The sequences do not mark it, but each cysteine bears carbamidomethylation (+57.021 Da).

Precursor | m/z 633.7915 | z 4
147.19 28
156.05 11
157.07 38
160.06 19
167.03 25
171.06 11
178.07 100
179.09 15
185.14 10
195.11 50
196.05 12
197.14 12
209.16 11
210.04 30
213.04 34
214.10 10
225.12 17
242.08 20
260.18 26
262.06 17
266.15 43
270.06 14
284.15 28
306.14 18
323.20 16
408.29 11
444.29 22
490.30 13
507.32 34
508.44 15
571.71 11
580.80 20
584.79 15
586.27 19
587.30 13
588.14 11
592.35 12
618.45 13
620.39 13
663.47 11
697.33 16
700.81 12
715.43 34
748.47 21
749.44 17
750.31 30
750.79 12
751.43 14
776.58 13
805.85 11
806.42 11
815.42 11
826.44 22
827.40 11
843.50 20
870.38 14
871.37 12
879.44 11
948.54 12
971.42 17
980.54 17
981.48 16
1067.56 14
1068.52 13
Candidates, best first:
#1 GVLQGHAIQETDDTSHQEAACHK: 99%
Modified residues: only the fixed ones; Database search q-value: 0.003; Observed mass: 2531.137 Da; Stretches of unproven order: G1-V2, L3-H6, Q9-E10, T11-D13
Peaks accounted for: [(266.15, "y2-H2O"), (157.07, "b2"), (715.43, "y6"), (750.31, "y13(2+)"), (147.19, "y1"), (284.15, "y2"), (826.44, "y7-NH3"), (444.29, "y3"), (843.50, "y7"), (586.27, "y5"), (980.54, "y8"), (697.33, "b20(3+) or y6-H2O"), (584.79, "y10(2+)"), (1067.56, "y9"), (776.58, "b8"), (592.35, "b6"), (663.47, "b7"), (827.40, "y7-NH3 13C")]

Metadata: Proteins were proteolysed with trypsin. The data were collected using HCD fragmentation. MS2 resolution: low (0.5 m/z tolerance).